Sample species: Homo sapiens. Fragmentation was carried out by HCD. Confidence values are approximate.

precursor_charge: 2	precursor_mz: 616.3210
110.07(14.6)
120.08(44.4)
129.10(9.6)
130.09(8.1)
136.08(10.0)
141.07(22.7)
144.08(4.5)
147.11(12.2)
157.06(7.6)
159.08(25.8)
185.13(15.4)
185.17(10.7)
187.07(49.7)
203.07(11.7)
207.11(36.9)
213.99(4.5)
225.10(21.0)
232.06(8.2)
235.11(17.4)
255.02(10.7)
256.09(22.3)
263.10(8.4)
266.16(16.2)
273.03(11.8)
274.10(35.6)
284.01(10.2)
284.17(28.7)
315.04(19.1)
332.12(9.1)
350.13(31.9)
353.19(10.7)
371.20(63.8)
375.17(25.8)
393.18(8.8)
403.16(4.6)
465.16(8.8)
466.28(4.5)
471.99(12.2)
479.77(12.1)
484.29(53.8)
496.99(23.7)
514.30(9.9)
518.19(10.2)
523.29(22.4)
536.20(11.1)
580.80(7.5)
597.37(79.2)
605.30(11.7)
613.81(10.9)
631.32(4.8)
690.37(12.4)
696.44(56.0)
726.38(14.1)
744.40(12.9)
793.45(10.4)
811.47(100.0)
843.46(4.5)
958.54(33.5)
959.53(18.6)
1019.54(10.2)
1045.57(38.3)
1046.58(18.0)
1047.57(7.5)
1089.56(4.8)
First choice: ADSFDVLLSHK
P(correct): 99%
Could also be: nothing close
PTMs: none
Elemental formula: C55H86N14O18
Theoretical neutral mass: 1230.6245 Da
Precursor error: +2.4 ppm
Protein: Regulator of G-protein signaling 8 (RGS8, P57771)
Organism: Homo sapiens
Neutral mass: 1230.627 Da
Residues whose order the peaks leave open: none
Fragment ions: 811.47 y7, 597.37 y5, 371.20 y3, 696.44 y6, 484.29 y4, 187.07 b2, 120.08 Imm-F, 1045.57 y9, 207.11 int SF-CO, 274.10 b3, 958.54 y8, 350.13 int DSF, 284.17 y2, 159.08 a2, 523.29 y9^2+, 256.09 b3-H2O, 225.10 int SH, 235.11 int SF, 266.16 y2-H2O, 110.07 Imm-H, 147.11 y1, 479.77 y8^2+, 203.07 int DS, 536.20 b5, 353.19 y3-H2O, 793.45 y7-H2O, 518.19 b5-H2O, 129.10 y1-H2O, 332.12 int DSF-H2O, 465.16 int DSFD, 263.10 int FD, 130.09 y1-NH3, 580.80 y10^2+, 403.16 b4-H2O, 466.28 y4-H2O